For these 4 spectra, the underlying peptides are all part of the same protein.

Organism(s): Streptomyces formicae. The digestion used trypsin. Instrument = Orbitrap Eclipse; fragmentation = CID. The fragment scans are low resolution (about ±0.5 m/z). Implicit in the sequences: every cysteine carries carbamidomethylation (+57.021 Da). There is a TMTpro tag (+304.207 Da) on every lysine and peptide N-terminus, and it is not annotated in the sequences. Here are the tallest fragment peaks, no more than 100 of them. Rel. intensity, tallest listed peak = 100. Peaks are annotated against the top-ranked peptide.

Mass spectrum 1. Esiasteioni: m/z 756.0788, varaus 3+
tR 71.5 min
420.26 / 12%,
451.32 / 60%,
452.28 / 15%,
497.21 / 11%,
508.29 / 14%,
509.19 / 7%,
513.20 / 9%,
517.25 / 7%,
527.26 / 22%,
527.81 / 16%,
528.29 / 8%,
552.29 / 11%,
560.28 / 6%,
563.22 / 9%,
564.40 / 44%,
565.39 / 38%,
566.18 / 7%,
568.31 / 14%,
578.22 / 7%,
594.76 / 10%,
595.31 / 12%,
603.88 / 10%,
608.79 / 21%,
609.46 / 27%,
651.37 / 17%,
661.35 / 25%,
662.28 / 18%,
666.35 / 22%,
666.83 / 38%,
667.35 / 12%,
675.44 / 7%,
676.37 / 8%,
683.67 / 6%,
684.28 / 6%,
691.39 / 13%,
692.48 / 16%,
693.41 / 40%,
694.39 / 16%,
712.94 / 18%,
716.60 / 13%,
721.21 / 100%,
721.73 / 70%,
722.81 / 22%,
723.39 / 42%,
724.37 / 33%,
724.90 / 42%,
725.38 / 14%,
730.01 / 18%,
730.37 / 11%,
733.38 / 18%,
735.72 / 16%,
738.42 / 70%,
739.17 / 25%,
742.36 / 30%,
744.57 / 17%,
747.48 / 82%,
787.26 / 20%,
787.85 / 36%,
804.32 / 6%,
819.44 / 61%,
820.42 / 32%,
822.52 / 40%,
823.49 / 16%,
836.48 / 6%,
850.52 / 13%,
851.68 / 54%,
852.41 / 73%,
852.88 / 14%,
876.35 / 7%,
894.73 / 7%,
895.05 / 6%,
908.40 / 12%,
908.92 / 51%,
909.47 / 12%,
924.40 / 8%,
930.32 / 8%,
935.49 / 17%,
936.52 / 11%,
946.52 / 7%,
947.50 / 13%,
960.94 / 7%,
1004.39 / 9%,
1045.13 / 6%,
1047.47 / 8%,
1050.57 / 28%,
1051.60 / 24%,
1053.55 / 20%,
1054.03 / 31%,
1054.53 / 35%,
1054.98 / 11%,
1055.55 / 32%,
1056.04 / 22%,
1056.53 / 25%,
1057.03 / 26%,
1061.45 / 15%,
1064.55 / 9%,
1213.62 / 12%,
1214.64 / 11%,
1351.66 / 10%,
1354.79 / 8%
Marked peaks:
451.32 y1
564.40 y2
693.41 y3
822.52 y4
935.49 y5
1050.57 y6
1213.62 y7
420.26 b1
578.22 b3
691.39 b4
819.44 b5
1053.55 b7
527.26 b7++
608.79 b8++
666.83 b9++
787.85 b11++
852.41 b12++
908.92 b13++
675.44 y3-H2O
560.28 b3-H2O
452.28 y1 isotope
694.39 y3 isotope
820.42 b5 isotope
823.49 y4 isotope
936.52 y5 isotope
1214.64 y7 isotope
Leading candidate: DGTLQPHYDLEELK (high, 99%)

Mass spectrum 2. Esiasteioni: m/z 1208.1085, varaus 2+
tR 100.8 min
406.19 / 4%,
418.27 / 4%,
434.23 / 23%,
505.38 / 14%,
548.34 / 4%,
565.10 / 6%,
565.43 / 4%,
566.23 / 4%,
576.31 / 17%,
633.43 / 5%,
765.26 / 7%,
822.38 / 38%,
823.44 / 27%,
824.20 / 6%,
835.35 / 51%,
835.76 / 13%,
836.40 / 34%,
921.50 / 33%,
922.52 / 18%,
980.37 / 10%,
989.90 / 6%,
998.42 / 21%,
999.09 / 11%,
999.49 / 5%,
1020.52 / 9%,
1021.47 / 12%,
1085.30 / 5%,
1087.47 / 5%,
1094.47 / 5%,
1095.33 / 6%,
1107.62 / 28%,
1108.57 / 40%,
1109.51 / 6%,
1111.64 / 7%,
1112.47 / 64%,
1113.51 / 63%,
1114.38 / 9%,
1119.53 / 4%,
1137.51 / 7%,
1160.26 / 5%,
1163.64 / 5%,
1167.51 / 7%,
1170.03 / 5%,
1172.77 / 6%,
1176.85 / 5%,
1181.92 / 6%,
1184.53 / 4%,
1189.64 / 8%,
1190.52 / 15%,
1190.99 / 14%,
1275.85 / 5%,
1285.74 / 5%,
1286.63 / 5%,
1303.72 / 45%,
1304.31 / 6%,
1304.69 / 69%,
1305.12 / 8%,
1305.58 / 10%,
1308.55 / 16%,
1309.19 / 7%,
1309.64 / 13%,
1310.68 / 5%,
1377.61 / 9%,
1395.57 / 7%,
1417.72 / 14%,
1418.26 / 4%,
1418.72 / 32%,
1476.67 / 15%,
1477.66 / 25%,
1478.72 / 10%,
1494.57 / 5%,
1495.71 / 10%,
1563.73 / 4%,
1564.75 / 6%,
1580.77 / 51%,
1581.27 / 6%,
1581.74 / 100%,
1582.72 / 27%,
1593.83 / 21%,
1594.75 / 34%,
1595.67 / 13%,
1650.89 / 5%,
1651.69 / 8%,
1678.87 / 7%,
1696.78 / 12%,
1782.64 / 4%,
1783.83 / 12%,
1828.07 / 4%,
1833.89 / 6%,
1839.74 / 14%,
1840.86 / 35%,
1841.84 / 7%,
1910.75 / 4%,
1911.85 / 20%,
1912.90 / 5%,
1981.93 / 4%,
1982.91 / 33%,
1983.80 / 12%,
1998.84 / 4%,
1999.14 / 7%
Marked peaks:
418.27 y4
565.10 y5
765.26 y7
822.38 y8
921.50 y9
1020.52 y10
1107.62 y11
1303.72 y13
1417.72 y14
1580.77 y15
1839.74 y18
1910.75 y19
1981.93 y20
434.23 b1
505.38 b2
576.31 b3
633.43 b4
835.35 b6
998.42 b7
1112.47 b8
1308.55 b10
1395.57 b11
1494.57 b12
1593.83 b13
1650.89 b14
1189.64 y12-NH3
1285.74 y13-H2O
1286.63 y13-NH3
1563.73 y15-NH3
1678.87 y16-NH3
980.37 b7-H2O
1094.47 b8-H2O
1095.33 b8-NH3
1377.61 b11-H2O
1476.67 b12-H2O
1477.66 b12-NH3
1833.89 b16-NH3
406.19 a1
548.34 a3
922.52 y9 isotope
1478.72 b12-NH3 isotope
Leading candidate: EAAGSDYNPVSVVGSLFGGER (high, 99%)

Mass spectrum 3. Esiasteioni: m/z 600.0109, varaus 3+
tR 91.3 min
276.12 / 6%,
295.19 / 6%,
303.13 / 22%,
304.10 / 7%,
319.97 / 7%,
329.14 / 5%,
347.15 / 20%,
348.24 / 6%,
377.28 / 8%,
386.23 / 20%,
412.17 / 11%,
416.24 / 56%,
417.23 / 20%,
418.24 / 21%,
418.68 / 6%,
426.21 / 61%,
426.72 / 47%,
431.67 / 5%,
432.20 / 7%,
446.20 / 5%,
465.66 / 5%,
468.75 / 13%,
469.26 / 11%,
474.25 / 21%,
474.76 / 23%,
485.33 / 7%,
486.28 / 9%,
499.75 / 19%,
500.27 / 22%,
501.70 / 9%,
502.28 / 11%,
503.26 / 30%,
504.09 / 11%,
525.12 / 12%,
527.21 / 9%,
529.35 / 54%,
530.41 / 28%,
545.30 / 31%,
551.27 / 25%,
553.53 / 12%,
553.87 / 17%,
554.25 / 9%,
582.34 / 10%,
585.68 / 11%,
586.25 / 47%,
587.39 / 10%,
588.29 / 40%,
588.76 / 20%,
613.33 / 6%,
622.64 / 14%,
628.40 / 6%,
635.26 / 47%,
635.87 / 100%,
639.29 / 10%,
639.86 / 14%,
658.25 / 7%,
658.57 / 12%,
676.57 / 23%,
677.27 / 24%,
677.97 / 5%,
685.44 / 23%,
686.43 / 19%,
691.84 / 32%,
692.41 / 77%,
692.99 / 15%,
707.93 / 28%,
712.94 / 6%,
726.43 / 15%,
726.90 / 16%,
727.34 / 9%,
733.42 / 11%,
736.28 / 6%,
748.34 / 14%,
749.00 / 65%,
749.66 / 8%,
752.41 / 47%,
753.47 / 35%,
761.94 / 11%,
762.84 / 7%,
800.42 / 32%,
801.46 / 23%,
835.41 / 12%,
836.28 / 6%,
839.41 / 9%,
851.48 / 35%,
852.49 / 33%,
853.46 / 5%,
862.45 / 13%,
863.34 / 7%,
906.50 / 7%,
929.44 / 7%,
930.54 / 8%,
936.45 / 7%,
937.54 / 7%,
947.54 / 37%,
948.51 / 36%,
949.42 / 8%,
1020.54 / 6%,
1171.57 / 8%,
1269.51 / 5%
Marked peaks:
303.13 y2
416.24 y3
529.35 y4
628.40 y5
685.44 y6
800.42 y7
947.54 y8
474.76 y8++
418.24 b1
752.41 b4
851.48 b5
500.27 b6++
586.25 b8++
635.26 b9++
691.84 b10++
748.34 b11++
417.23 y3 isotope
Leading candidate: LYGNVFDGVLIQR (high, 99%)

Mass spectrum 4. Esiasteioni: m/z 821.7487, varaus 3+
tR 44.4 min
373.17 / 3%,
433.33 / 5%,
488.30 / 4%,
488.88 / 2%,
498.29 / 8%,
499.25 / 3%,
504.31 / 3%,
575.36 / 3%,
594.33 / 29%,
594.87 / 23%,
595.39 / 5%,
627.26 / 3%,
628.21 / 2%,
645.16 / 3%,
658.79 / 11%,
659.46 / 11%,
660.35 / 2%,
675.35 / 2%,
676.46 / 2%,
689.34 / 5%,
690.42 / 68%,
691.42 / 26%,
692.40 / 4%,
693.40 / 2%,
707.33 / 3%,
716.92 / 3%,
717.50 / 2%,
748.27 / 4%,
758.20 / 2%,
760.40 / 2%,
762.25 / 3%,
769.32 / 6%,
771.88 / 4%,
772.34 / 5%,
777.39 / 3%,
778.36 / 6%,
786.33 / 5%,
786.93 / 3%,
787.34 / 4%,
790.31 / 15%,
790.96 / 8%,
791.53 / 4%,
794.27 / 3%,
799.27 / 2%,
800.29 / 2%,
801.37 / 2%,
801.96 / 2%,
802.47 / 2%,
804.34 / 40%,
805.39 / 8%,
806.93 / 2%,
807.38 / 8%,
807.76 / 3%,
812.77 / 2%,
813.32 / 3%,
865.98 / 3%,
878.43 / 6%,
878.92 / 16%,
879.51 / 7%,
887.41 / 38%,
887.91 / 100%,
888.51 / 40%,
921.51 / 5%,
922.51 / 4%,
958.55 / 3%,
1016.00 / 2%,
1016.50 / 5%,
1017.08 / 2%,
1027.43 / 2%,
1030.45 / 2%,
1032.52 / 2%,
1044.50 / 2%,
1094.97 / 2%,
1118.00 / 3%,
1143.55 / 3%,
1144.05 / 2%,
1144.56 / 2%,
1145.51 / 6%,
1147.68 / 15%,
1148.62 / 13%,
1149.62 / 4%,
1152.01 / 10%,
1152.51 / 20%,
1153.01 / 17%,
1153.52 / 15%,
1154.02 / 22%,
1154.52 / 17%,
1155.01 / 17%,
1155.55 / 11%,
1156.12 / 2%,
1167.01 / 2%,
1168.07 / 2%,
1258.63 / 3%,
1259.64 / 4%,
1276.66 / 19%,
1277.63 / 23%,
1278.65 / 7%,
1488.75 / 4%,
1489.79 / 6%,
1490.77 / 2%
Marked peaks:
921.51 y8
1147.68 y10
1276.66 y11
1488.75 y13
887.91 y15++
433.33 b1
504.31 b2
575.36 b3
690.42 b4
594.33 b8++
658.79 b9++
771.88 b11++
958.55 b6-NH3
878.92 y15-NH3++ or y15-H2O++
691.42 b4 isotope
1148.62 y10 isotope
Leading candidate: QAADERPDEPETQTTLTTR (high, 99%)

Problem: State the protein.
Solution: VanW family protein (KY5_5233, A0A291QEW3).

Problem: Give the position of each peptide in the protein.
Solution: QAADERPDEPETQTTLTTR (46-64), EAAGSDYNPVSVVGSLFGGER (505-525), DGTLQPHYDLEELK (660-673), LYGNVFDGVLIQR (675-687).

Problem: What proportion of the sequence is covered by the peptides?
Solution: The covered part amounts to 67 of 725 residues (9%).